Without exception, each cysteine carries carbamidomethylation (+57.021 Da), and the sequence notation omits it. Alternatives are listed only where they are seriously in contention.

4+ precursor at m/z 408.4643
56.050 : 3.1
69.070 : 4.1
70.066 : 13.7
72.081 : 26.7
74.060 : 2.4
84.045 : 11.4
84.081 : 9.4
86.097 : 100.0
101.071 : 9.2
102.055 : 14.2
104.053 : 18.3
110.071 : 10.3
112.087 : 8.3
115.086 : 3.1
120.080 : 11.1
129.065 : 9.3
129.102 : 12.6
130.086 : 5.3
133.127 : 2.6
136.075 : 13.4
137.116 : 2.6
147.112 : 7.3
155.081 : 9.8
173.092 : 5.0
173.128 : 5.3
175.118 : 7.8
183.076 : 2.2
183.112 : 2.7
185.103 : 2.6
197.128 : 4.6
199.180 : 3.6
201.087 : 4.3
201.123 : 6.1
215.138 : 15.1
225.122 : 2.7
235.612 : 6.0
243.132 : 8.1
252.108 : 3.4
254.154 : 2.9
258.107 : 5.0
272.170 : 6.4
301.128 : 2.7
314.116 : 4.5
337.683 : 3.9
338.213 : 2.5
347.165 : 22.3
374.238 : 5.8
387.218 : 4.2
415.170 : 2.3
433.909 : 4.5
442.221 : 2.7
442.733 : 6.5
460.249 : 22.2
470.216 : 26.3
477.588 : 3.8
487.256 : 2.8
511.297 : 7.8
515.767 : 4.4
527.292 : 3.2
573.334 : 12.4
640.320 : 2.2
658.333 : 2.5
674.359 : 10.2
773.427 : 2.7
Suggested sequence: EAMRIGAEVYHNLK
Probability: 99%
Other possibilities: none
Mods: none | Elemental formula: C71H115N21O21S | Precursor error: -1.0 ppm | Taxon: Homo sapiens
Ions assigned: 147.11 -> y1 +K | 74.06 -> y1²⁺ | 374.24 -> y3 +NL | 511.30 -> y4 +H | 674.36 -> y5 +Y | 337.68 -> y5²⁺ | 773.43 -> y6 +V | 387.22 -> y6²⁺ | 487.26 -> y8²⁺ +AE | 515.77 -> y9²⁺ +G | 433.91 -> y11³⁺ +RI | 477.59 -> y12³⁺ +M | 201.09 -> b2 +EA | 658.33 -> b6 | 129.10 -> y1-H2O | 130.09 -> y1-NH3 | 442.73 -> y7-H2O²⁺ | 183.08 -> b2-H2O | 314.12 -> b3-H2O | 470.22 -> b4-H2O | 235.61 -> b4-H2O²⁺ | 640.32 -> b6-H2O | 102.06 -> a1 | 173.09 -> a2 | 101.07 -> internal-GA-CO | 129.07 -> internal-GA | 252.11 -> internal-HN | 258.11 -> internal-GAE | 301.13 -> internal-YH | 415.17 -> internal-YHN | 72.08 -> immonium V | 84.05 -> immonium E-H2O | 84.08 -> immonium K-NH3 | 86.10 -> immonium L/I | 104.05 -> immonium M | 110.07 -> immonium H | 112.09 -> immonium R-NH3 | 136.08 -> immonium Y

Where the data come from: This sample is of Homo sapiens origin. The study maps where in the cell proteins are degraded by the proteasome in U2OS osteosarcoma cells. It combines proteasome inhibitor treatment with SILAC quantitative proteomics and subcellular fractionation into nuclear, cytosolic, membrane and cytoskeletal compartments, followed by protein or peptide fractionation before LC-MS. The sample: strain: U2OS; material: cells; method: SILAC labelling, Q Exactive. Digestion: trypsin. Fragmentation | HCD.